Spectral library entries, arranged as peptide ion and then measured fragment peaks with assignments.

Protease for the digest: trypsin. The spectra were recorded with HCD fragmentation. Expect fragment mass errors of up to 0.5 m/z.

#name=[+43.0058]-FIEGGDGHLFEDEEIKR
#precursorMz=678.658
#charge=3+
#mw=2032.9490
Ion m/z,Relative (%),ion
155.2,5,
157.1,6,
159.1,20,
160.1,6,
162.7,5,
163.0,68,a(1)
164.1,6,
167.1,8,
171.2,10,
175.1,32,y(1)
176.0,7,
178.1,37,
179.1,4,
181.1,8,
183.1,5,
185.1,6,
187.1,13,
191.1,61,b(1)
192.0,7,
195.1,13,
199.2,10,
201.1,6,
210.0,22,
211.1,9,
212.0,8,
215.2,12,
223.1,5,
227.0,6,
233.2,39,
234.2,5,
243.1,12,
251.1,8,
259.2,13,
261.1,8,
262.1,5,
282.2,10,
284.1,7,
286.2,6,
300.2,4,
303.2,6,
304.2,13,b(2)
308.1,8,
367.1,4,
369.1,6,
396.2,16,
397.2,9,
398.3,6,
409.2,4,
416.2,12,
424.2,11,
425.3,5,
468.2,5,
507.2,9,
509.3,12,
525.3,16,
535.2,16,
537.3,15,
545.4,12,y(4)
553.2,14,
581.3,5,
582.2,4,
599.4,4,
620.3,7,
638.3,11,
648.3,6,
658.4,7,y(10)++
666.3,5,
674.5,20,y(5)
675.5,6,y(5) iso1
687.0,15,y(11)++
751.5,5,
773.0,5,y(13)++
773.4,5,
789.5,25,y(6)
790.5,7,y(6) iso1
795.4,6,
801.4,26,
801.9,22,
802.5,8,
810.4,5,
813.5,8,
848.5,5,
857.0,6,
857.4,18,
858.1,6,
866.0,8,y(15)++
866.5,12,
918.5,27,y(7)
919.6,19,y(7) iso1
920.6,5,
922.5,7,y(16)++
923.0,6,
1014.6,5,
1048.6,8,
1065.7,100,y(8)
1066.7,57,y(8) iso1
1067.5,15,
1178.7,61,y(9)
1179.7,43,y(9) iso1
1180.7,9,
//
Confidence: highly likely, 90%